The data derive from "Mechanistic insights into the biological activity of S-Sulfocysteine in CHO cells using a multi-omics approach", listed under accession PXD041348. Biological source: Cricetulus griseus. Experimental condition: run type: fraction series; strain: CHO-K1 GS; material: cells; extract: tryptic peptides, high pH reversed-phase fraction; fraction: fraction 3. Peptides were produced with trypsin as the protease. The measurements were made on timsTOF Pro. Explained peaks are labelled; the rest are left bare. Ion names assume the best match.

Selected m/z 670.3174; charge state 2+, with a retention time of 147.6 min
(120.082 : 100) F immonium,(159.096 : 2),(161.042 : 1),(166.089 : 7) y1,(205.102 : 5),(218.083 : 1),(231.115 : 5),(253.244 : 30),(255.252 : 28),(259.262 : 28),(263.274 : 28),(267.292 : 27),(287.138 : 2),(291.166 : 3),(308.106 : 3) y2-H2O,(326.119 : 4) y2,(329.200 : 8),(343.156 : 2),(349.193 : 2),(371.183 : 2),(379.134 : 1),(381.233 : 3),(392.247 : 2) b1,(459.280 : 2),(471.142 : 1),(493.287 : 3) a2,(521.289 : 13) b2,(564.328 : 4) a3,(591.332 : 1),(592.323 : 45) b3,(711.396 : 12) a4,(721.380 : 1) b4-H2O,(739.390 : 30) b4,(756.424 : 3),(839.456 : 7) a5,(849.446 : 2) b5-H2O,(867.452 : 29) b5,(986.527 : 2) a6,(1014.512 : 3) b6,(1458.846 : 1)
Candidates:
1) (+304.21)-SEAFQFC(+57.02)F (prob. 99%)
Calculated mass: 1338.6239 Da; Precursor error: -2.7 ppm; Explained intensity: 59%; Backbone bonds with an ion: 7 of 7; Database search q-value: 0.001; Measured neutral mass: 1338.620 Da; Termini: one end was not made by the enzyme; Order taken from the database: none